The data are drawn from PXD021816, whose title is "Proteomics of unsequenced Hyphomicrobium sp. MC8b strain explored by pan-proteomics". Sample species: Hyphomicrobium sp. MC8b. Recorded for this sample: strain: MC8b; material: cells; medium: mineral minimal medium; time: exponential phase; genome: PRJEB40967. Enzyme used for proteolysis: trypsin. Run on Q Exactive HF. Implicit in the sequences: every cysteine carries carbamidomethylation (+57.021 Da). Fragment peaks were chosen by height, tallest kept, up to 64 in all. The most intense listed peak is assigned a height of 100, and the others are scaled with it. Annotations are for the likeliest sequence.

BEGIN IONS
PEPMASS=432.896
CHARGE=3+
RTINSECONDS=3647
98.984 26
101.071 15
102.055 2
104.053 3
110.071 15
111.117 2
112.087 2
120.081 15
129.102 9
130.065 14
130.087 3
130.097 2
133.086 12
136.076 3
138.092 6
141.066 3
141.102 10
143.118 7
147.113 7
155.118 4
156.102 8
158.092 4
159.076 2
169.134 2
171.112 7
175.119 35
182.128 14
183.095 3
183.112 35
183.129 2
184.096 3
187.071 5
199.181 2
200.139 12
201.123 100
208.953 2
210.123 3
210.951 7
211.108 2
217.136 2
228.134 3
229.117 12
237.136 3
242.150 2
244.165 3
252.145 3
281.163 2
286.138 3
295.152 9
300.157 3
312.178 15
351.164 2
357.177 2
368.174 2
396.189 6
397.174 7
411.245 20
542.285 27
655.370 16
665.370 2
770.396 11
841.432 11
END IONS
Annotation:
175.119	y1 +R
312.178	y2 +H
411.245	y3 +V
542.285	y4 +M
655.370	y5 +I
770.396	y6 +D
841.432	y7 +A
229.117	b2 +DL
357.177	b3 +Q
158.092	y1-NH3
295.152	y2-NH3
211.108	b2-H2O
201.123	a2
143.118	int. VA-CO
159.076	int. AD-CO
171.112	int. VA
187.071	int. AD
200.139	int. QV-CO
228.134	int. QV
237.136	int. VH
242.150	int. LQ
286.138	int. VAD
300.157	int. ADI
368.174	int. MVH
101.071	imm Q
104.053	imm M
110.071	imm H
112.087	imm R-NH3
Best match: DLQVADIMVHR - 99%
Modifications: none
Elemental formula: C55H93N17O17S
Monoisotopic mass: 1295.6656 Da
Share of listed intensity explained: 61%
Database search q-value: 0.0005
Precursor neutral mass: 1295.666 Da
Residues whose order the peaks leave open: D1-L2